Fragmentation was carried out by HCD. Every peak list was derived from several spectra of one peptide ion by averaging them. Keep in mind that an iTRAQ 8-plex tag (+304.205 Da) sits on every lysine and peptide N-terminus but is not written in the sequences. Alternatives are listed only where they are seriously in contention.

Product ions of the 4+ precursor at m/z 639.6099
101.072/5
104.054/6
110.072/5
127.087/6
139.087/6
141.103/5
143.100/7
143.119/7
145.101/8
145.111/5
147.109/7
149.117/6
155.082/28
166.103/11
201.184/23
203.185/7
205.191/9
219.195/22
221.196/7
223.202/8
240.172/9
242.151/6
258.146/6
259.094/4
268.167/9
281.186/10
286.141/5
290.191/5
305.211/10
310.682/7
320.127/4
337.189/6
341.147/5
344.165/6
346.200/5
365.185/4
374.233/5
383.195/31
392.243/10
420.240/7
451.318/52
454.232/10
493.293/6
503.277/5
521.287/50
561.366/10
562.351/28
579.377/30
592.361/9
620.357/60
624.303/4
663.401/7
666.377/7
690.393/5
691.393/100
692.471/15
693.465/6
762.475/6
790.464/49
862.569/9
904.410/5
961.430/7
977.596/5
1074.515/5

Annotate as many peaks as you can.
101.07 → immonium Q
127.09 → PG-CO internal
155.08 → PG internal
242.15 → IQ internal
268.17 → AVP internal
286.14 → GID internal
290.19 → y2++
305.21 → cleaved tag
320.13 → FDG internal
383.20 → PGID internal
392.24 → b1
451.32 → y1
454.23 → PGIDA internal
493.29 → a2
503.28 → b2-H2O
521.29 → b2
561.37 → y2-H2O
562.35 → y2-NH3
579.38 → y2
592.36 → a3
620.36 → b3
663.40 → a4
691.39 → b4
692.47 → y3
693.47 → y3 M+1
762.48 → a5
790.46 → b5
862.57 → y5
977.60 → y6

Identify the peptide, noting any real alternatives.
{"SEVAVPGIDASTFDGIIQK": "high, 99%"}

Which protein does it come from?
Peroxiredoxin OsmC (osmC, P0C0L2), residues 102 to 120.

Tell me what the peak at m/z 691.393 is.
At m/z 691.393 the ion is b4, which denotes the first 4 residues (SEVA), charge 1+.

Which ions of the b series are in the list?
b1, b2, b3, b4 and b5.